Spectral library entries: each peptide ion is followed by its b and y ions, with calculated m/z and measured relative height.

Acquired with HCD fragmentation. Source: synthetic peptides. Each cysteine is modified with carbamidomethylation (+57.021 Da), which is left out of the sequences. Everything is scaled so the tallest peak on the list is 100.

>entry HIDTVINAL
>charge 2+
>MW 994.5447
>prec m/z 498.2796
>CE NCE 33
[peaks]
132.102=35%(y1+) 203.139=20%(y2+) 251.150=5%(b2+) 317.182=2%(y3+)
340.192=2%(b6++) 366.177=2%(b3+) 432.732=2%(b8++) 467.225=39%(b4+)
566.293=100%(b5+) 679.377=35%(b6+) 793.420=25%(b7+) 864.457=9%(b8+)

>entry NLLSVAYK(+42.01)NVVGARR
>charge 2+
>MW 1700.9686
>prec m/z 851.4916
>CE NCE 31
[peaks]
175.119=63%(y1+) 228.134=100%(b2+) 341.218=58%(b3+) 402.257=5%(y3+)
428.250=28%(b4+) 459.279=18%(y4+) 527.319=3%(b5+) 552.817=10%(y9++)
558.347=10%(y5+) 588.336=24%(y10++) 598.356=12%(b6+) 637.870=16%(y11++)
657.415=3%(y6+) 681.386=25%(y12++) 737.928=43%(y13++) 761.419=3%(b7+)
771.458=13%(y7+) 794.470=21%(y14++) 931.525=9%(b8+) 941.564=16%(y8+)
1104.627=24%(y9+) 1144.636=5%(b10+) 1175.664=33%(y10+) 1274.733=13%(y11+)
1361.765=26%(y12+) 1474.849=5%(y13+) 1527.864=21%(b14+)

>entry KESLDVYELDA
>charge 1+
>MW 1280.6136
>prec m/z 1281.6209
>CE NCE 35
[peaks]
205.082=3%(y2+) 258.145=29%(b2+) 318.166=3%(y3+) 345.177=15%(b3+)
458.261=25%(b4+) 573.288=100%(b5+) 610.272=3%(y5+) 672.356=78%(b6+)
835.420=42%(b7+) 964.462=47%(b8+) 1077.546=28%(b9+) 1192.573=25%(b10+)

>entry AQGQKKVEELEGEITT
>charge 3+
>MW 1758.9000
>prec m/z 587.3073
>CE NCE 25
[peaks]
120.066=59%(y1+) 200.103=14%(b2+) 221.113=62%(y2+) 257.124=2%(b3+)
334.197=2%(y3+) 370.724=2%(b7++) 385.183=3%(b4+) 435.246=1%(b8++)
499.767=1%(b9++) 513.278=2%(b5+) 556.309=5%(b10++) 620.830=10%(b11++)
641.373=2%(b6+) 649.341=9%(b12++) 713.862=100%(b13++) 740.441=2%(b7+)
762.388=4%(y7+) 770.404=91%(b14++) 820.928=37%(b15++) 869.484=2%(b8+)
998.527=1%(b9+) 1111.611=2%(b10+) 1240.653=1%(b11+) 1426.717=1%(b13+)

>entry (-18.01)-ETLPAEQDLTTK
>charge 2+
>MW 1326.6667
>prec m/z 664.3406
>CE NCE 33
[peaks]
147.113=10%(y1+) 248.160=9%(y2+) 349.208=9%(y3+) 423.224=7%(b4+)
462.292=8%(y4+) 494.261=3%(b5+) 501.759=100%(y9++) 558.301=2%(y10++)
577.319=8%(y5+) 705.378=13%(y6+) 834.420=25%(y7+) 905.457=26%(y8+)
1002.510=28%(y9+)

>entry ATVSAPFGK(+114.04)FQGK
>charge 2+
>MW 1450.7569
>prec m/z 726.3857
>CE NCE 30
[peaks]
147.113=2%(y1+) 173.092=11%(b2+) 204.134=7%(y2+) 272.160=2%(b3+)
332.193=4%(y3+) 359.193=9%(b4+) 430.230=3%(b5+) 479.261=10%(y4+)
511.775=41%(y8++) 547.293=7%(y9++) 590.809=3%(y10++) 640.343=2%(y11++)
721.399=3%(y5+) 778.421=15%(y6+) 925.489=9%(y7+) 1022.542=100%(y8+)
1093.579=12%(y9+) 1180.611=18%(y10+) 1279.679=3%(y11+)

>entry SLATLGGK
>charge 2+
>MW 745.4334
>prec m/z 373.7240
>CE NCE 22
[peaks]
201.123=29%(b2+) 204.134=1%(y2+) 261.156=5%(y3+) 272.160=4%(b3+)
330.208=3%(y7++) 373.208=2%(b4+) 374.240=5%(y4+) 475.287=13%(y5+)
546.325=100%(y6+) 659.409=2%(y7+)

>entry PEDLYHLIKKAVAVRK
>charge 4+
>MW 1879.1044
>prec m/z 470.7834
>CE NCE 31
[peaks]
147.113=19%(y1+) 227.103=23%(b2+) 286.698=16%(y5++) 303.214=3%(y2+)
322.216=13%(y6++) 342.130=29%(b3+) 378.172=55%(b6++) 386.264=19%(y7++)
402.282=26%(y3+) 413.236=35%(b10+++) 421.619=19%(y11+++) 434.714=13%(b7++)
436.915=26%(b11+++) 450.311=23%(y8++) 455.214=19%(b4+) 469.938=39%(b12+++)
473.319=100%(y4+) 475.973=10%(y12+++) 493.617=6%(b13+++) 506.853=26%(y9++)
513.668=13%(y13+++) 552.010=42%(y14+++) 563.395=48%(y10++) 572.388=48%(y5+)
595.024=52%(y15+++) 618.277=23%(b5+) 619.351=6%(b10++) 631.925=26%(y11++)
643.425=61%(y6+) 654.869=6%(b11++) 713.456=13%(y12++) 755.336=10%(b6+)
769.998=3%(y13++) 771.520=16%(y7+) 868.420=3%(b7+) 899.615=3%(y8+)
981.504=3%(b8+)

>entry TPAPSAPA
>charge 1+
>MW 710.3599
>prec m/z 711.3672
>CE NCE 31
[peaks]
187.108=92%(y2+) 199.108=34%(b2+) 258.145=25%(y3+) 270.145=32%(b3+)
367.198=19%(b4+) 442.230=100%(y5+) 454.230=17%(b5+) 525.267=94%(b6+)